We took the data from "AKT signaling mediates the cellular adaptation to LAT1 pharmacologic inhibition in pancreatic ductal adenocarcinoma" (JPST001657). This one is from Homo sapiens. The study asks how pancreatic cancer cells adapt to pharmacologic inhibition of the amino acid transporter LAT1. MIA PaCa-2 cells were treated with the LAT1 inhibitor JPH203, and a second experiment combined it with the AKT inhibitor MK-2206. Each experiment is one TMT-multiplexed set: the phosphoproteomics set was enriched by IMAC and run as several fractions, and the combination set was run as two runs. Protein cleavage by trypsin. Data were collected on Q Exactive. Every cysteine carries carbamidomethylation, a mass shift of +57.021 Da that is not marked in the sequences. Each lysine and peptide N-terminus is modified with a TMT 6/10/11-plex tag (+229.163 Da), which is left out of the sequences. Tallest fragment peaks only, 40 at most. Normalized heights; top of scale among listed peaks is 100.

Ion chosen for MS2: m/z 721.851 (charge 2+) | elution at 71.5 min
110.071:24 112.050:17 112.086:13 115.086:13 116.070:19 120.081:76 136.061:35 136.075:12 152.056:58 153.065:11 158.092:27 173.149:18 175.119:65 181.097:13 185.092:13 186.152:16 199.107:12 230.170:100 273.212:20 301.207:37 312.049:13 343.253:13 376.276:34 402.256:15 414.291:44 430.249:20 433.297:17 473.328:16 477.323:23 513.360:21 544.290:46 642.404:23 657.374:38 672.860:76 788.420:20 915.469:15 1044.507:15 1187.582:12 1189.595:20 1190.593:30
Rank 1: AENIMAS[Phospho]LER
Conf.: secure
Mods: phosphorylation on S7 | Formula: C54[13C]4H101N15[15N]O22PS | Intensity explained: 46% | Cleavages seen: 6 of 9 | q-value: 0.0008 | Protein's organism: Homo sapiens | Order not shown by the fragments: A6-E9
Ion assignments:
110.071 24 ?
112.050 17 ?
112.086 13 imm(R-NH3)
115.086 13 ?
116.070 19 ?
120.081 76 ?
136.061 35 ?
136.075 12 ?
152.056 58 ?
153.065 11 ?
158.092 27 y1-NH3
173.149 18 ?
175.119 65 y1
181.097 13 ?
185.092 13 ?
186.152 16 ?
199.107 12 ?
230.170 100 whole tag
273.212 20 a1
301.207 37 b1
312.049 13 ?
343.253 13 ?
376.276 34 ?
402.256 15 a2
414.291 44 ?
430.249 20 b2
433.297 17 ?
473.328 16 ?
477.323 23 ?
513.360 21 ?
544.290 46 b3
642.404 23 ?
657.374 38 b4
672.860 76 prec-H3PO4²⁺
788.420 20 b5
915.469 15 y8-H3PO4
1044.507 15 y9-H3PO4
1187.582 12 ?
1189.595 20 ?
1190.593 30 ?